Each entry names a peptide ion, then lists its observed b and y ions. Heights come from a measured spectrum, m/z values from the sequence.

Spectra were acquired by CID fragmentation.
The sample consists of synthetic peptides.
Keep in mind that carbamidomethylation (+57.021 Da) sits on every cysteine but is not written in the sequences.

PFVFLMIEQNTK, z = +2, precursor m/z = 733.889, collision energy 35
245.1284; 24% = b2 | 248.1605; 2% = y2 | 344.1969; 41% = b3 | 362.2034; 18% = y3 |
490.2620; 39% = y4 | 491.2653; 39% = b4 | 562.2944; 8% = y9^2 | 604.3494; 75% = b5 |
611.8287; 10% = y10^2 | 619.3046; 75% = y5 | 685.3629; 10% = y11^2 | 848.4739; 47% = b7 |
863.4291; 100% = y7 | 976.5132; 51% = y8 | 977.5165; 63% = b8 | 1105.5751; 18% = b9 |
1123.5817; 73% = y9 | 1219.6180; 6% = b10 | 1222.6500; 41% = y10 | 1320.6656; 14% = b11 |
1369.7184; 4% = y11

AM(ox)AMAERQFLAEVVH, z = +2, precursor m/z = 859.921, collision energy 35
255.1452; 10% = y2 | 354.2136; 10% = y3 | 483.2562; 10% = y4 | 526.7363; 14% = b9^2 |
554.2933; 14% = y5 | 583.2783; 24% = b10^2 | 618.7968; 29% = b11^2 | 667.3774; 10% = y6 |
683.3181; 57% = b12^2 | 732.8524; 24% = b13^2 | 777.3382; 10% = b7 | 782.3865; 14% = b14^2 |
814.4457; 14% = y7 | 824.4027; 10% = y14^2 | 905.3968; 10% = b8 | 1052.4652; 14% = b9 |
1098.6055; 10% = y9 | 1165.5493; 33% = b10 | 1236.5864; 24% = b11 | 1365.6290; 29% = b12 |
1464.6974; 48% = b13 | 1500.7628; 24% = y13 | 1563.7657; 100% = b14

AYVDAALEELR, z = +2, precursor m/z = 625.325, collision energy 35
235.1077; 32% = b2 | 288.2030; 19% = y2 | 334.1761; 18% = b3 | 417.2456; 39% = y3 |
449.2031; 16% = b4 | 508.2746; 36% = y9^2 | 520.2402; 35% = b5 | 546.2882; 98% = y4 |
589.8062; 12% = y10^2 | 591.2773; 51% = b6 | 659.3723; 97% = y5 | 704.3614; 53% = b7 |
730.4094; 87% = y6 | 801.4465; 34% = y7 | 833.4039; 29% = b8 | 916.4734; 100% = y8 |
962.4465; 17% = b9 | 1015.5419; 76% = y9 | 1075.5306; 22% = b10

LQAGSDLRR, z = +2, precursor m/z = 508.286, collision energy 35
175.1190; 31% = y1 | 242.1499; 42% = b2 | 313.1870; 17% = b3 | 323.6852; 1% = y5^2 |
331.2201; 10% = y2 | 352.1959; 9% = y6^2 | 370.2085; 3% = b4 | 387.7145; 39% = y7^2 |
444.3041; 100% = y3 | 451.7438; 19% = y8^2 | 457.2405; 9% = b5 | 559.3311; 6% = y4 |
572.2675; 29% = b6 | 646.3631; 3% = y5 | 685.3515; 6% = b7 | 703.3846; 8% = y6 |
774.4217; 24% = y7 | 841.4526; 37% = b8

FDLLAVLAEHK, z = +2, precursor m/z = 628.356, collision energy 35
263.1026; 10% = b2 | 284.1717; 9% = y2 | 299.1714; 4% = y5^2 | 348.7056; 4% = y6^2 |
376.1867; 36% = b3 | 384.2242; 3% = y7^2 | 413.2143; 17% = y3 | 440.7662; 7% = y8^2 |
484.2514; 39% = y4 | 489.2708; 17% = b4 | 497.3082; 50% = y9^2 | 555.3031; 31% = b10^2 |
560.3079; 24% = b5 | 597.3355; 81% = y5 | 659.3763; 17% = b6 | 696.4039; 52% = y6 |
767.4410; 100% = y7 | 772.4603; 14% = b7 | 843.4974; 9% = b8 | 880.5251; 34% = y8 |
972.5400; 5% = b9 | 993.6091; 9% = y9 | 1108.6361; 1% = y10 | 1109.5990; 8% = b10

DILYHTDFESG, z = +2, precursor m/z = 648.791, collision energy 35
229.1183; 10% = b2 | 292.1139; 5% = y3 | 342.2024; 12% = b3 | 372.1898; 1% = b6^2 |
429.7032; 2% = b7^2 | 439.1823; 9% = y4 | 478.1932; 3% = y8^2 | 503.2375; 11% = b8^2 |
505.2657; 7% = b4 | 534.7353; 23% = y9^2 | 554.2093; 11% = y5 | 567.7587; 44% = b9^2 |
591.2773; 9% = y10^2 | 611.2748; 95% = b10^2 | 642.3246; 4% = b5 | 655.2570; 2% = y6 |
743.3723; 5% = b6 | 792.3159; 14% = y7 | 858.3992; 21% = b7 | 955.3792; 22% = y8 |
1005.4677; 30% = b8 | 1068.4633; 29% = y9 | 1134.5103; 100% = b9

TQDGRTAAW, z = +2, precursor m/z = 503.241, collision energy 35
205.0972; 35% = y1 | 230.1135; 33% = b2 | 276.1343; 20% = y2 | 330.1590; 2% = b6^2 |
345.1405; 9% = b3 | 347.1714; 2% = y3 | 365.6776; 1% = b7^2 | 401.1961; 8% = b8^2 |
402.1619; 3% = b4 | 448.2191; 4% = y4 | 452.7172; 4% = y8^2 | 558.2631; 7% = b5 |
604.3202; 2% = y5 | 659.3107; 4% = b6 | 661.3416; 17% = y6 | 730.3478; 27% = b7 |
776.3686; 100% = y7 | 801.3849; 82% = b8